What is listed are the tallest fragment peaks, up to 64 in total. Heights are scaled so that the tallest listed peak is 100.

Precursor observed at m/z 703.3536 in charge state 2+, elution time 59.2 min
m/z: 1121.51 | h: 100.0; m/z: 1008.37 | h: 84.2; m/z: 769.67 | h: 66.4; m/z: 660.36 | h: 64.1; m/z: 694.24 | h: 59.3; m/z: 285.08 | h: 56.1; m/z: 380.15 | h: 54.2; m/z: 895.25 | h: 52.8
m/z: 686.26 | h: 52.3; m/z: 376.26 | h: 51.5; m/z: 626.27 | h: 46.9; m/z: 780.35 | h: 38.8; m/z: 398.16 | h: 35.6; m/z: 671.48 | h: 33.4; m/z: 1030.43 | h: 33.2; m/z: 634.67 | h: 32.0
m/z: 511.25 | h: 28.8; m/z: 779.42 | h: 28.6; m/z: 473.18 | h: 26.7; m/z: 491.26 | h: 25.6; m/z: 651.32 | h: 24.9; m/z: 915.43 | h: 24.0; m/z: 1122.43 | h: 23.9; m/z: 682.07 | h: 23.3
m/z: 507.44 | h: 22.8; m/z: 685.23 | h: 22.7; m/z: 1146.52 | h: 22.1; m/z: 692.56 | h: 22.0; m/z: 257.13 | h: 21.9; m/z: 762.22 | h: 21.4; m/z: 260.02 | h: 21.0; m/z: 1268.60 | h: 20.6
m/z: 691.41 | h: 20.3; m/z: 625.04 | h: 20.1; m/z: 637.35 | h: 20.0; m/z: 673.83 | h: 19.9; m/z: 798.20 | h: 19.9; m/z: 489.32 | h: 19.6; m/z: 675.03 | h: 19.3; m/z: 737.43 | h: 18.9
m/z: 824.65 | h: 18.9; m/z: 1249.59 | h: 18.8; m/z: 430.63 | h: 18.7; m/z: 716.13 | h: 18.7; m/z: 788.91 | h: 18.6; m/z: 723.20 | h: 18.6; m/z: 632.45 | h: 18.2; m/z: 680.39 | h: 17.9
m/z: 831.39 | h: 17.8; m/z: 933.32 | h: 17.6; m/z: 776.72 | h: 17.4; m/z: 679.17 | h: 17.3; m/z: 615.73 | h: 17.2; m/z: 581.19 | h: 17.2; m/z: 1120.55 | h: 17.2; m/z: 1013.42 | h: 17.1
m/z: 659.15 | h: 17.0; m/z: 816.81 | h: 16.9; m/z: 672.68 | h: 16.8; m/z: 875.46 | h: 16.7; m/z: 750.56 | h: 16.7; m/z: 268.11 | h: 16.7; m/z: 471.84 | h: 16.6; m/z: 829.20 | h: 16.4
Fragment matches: {"376.26": "y1", "491.26": "y2", "651.32": "y3", "780.35": "y4", "895.25": "y5", "1008.37": "y6", "1121.51": "y7", "1268.60": "y8", "634.67": "y8²⁺", "285.08": "b2", "398.16": "b3", "511.25": "b4", "626.27": "b5", "915.43": "b7", "1030.43": "b8", "380.15": "b3-H2O", "257.13": "a2", "694.24": "prec-H2O²⁺", "1122.43": "y7 13C"}
Potential peptides:
* HFILDEC[Carbamidomethyl]DK[TMT6plex] | very high, 99%
Formula: C59[13C]4H97N14[15N]O19S; Calculated monoisotopic mass: 1404.6910 Da; Precursor error: +1.1 ppm; Explained intensity: 45%; Bond coverage: 8 of 8; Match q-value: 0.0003; Protein's organism: Homo sapiens; Order not fixed by the main ion series: none

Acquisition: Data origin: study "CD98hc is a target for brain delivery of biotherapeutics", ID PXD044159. The biological source of the sample is Homo sapiens. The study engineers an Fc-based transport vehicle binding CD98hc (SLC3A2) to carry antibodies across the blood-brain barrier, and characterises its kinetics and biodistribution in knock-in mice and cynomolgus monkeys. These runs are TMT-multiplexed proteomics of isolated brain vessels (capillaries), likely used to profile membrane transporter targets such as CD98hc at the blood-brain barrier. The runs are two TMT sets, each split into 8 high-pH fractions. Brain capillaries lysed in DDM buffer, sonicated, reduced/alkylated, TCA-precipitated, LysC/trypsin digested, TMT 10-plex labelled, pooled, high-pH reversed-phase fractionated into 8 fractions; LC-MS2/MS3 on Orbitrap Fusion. The peptides come from proteins digested with trypsin. Acquisition details: instrument Orbitrap Fusion, fragmentation CID. Expect fragment mass errors of up to 0.5 m/z.